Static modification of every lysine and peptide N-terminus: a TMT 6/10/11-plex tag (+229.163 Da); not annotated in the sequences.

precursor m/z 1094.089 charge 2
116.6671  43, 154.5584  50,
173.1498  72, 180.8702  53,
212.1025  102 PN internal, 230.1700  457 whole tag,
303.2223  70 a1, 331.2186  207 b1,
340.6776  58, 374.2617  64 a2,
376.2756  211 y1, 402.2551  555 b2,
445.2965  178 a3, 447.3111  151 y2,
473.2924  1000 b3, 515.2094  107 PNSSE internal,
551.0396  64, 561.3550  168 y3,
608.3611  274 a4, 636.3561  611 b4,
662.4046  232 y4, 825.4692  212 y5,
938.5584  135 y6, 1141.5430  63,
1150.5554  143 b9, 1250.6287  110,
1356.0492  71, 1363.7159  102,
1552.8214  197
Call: TAAYPNSSEVLYTNAK
Certainty: firm, 99%
Not ruled out: n/a
PTMs: only the fixed ones
Monoisotopic mass: 2186.1625 Da
Backbone bonds with an ion: 11 of 15
Protein's organism: Canis lupus
Order not fixed by the main ion series: P5-E9

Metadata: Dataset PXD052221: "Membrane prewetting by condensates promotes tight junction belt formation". Biological source: Canis lupus familiaris. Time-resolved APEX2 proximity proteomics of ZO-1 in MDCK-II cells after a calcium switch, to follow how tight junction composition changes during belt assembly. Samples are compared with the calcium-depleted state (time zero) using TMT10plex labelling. Sample conditions: strain: MDCK-II. The peptides result from digestion with trypsin. Spectrometer: Orbitrap Fusion Lumos.